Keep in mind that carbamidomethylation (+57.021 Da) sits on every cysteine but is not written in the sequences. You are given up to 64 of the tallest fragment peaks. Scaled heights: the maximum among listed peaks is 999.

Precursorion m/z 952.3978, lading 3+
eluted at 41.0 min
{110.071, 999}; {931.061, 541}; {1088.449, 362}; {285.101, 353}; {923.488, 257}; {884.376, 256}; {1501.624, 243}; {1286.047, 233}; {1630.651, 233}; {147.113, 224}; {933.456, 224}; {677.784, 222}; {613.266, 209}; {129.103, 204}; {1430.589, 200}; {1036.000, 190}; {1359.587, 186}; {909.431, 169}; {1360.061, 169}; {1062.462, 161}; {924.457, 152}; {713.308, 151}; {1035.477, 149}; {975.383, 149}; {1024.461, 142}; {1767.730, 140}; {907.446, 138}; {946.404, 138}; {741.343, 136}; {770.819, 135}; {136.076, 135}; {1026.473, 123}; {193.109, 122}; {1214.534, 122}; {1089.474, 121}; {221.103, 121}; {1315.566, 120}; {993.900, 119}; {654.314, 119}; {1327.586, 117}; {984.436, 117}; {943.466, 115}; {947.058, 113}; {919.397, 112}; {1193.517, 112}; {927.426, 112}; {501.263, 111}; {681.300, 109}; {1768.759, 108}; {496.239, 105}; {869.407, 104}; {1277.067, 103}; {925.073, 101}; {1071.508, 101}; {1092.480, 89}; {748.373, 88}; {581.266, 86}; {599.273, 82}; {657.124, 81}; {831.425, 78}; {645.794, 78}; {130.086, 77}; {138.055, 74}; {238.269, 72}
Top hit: HM[+15.9949]WFDNQIHEADTTEDQSGTSFDK - strong, 85%; else H[+15.9949]MWFDNQIHEADTTEDQSGTSFDK - very weak, 10%
Too few site-determining ions to place the modification firmly.
Modifications: oxidation on M2; Theoretical neutral mass: 2854.1777 Da; Matched intensity: 57%; Bonds covered: 15 of 23; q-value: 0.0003; Order not fixed by the main ion series: W3-Q7, T14-E15, G19-T20, S21-D23
Peaks accounted for (top candidate): y1+ +K at 147.113; y4+ +SFD at 496.239; y6+ +GT at 654.314; y7+ +S at 741.343; y8+ +Q at 869.407; y9+ +D at 984.436; y11+ +TE at 1214.534; y12+ +T at 1315.566; y13+ +D at 1430.589; y14+ +A at 1501.624; y15+ +E at 1630.651; y16+ +H at 1767.730; y16++ at 884.376; y22++ at 1286.047; y23++ +M[+15.9949] at 1359.587; b2+ +HM[+15.9949] at 285.101; b7+ at 975.383; b8+ +I at 1088.449; b9++ +H at 613.266; b10++ +E at 677.784; b11++ +A at 713.308; b12++ +D at 770.819; b16++ at 993.900; y1-H2O+ at 129.103; y1-NH3+ at 130.086; y22-H2O++ at 1277.067; b2-CH4SO+ at 221.103; b8-CH4SO+ at 1024.461; p-H2O+++ at 946.404; imm(H) at 110.071

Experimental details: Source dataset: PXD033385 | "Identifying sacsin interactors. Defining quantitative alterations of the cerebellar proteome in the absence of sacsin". The study's record names Homo sapiens and Mus musculus. Experimental condition: strain: C57BL/6; material: cerebellum; genotype: Sacs knockout; extract: whole tissue lysate (8 M urea); method: Orbitrap Exploris 480. Enzymatic digestion was performed using trypsin. Fragmentation method: HCD.